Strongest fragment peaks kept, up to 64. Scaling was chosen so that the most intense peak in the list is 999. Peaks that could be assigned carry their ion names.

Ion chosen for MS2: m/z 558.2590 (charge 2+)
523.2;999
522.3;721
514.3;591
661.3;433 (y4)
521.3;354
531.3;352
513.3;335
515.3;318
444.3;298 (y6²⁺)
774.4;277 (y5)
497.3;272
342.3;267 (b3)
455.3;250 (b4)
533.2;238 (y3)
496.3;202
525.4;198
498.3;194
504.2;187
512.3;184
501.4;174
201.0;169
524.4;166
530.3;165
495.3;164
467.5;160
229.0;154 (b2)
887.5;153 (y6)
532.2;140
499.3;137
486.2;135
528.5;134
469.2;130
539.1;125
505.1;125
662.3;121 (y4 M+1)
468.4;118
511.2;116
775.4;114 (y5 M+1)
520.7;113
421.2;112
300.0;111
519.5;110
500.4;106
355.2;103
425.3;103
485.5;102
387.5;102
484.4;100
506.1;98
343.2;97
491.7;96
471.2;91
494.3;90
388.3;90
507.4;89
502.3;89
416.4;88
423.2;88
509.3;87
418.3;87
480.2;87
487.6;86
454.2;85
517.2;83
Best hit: DILIQY(ph)DR
Confidence: 0.98
Next best: none close
Modifications: phosphorylation on Y6
Formula: C46H75N12O18P
Source protein: Small ribosomal subunit protein uS9 (RPS16, P62249)
Location: 110-117
Species: Homo sapiens
Precursor neutral mass: 1114.503 Da
Residues whose order the peaks leave open: D1-I2, Y6-R8

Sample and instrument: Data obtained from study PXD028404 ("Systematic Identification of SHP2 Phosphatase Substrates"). Organism of origin: Homo sapiens. Recorded for this sample: strain: HEK293 SHP2 knockout; material: cells; genotype: wild-type SHP2; treatment: EGF; extract: global, PT66 phosphotyrosine antibody and PolyMAC enrichment. Digestion enzyme: trypsin. Run on LTQ Orbitrap Velos, fragmented with CID. Fragment tolerance: 0.5 m/z.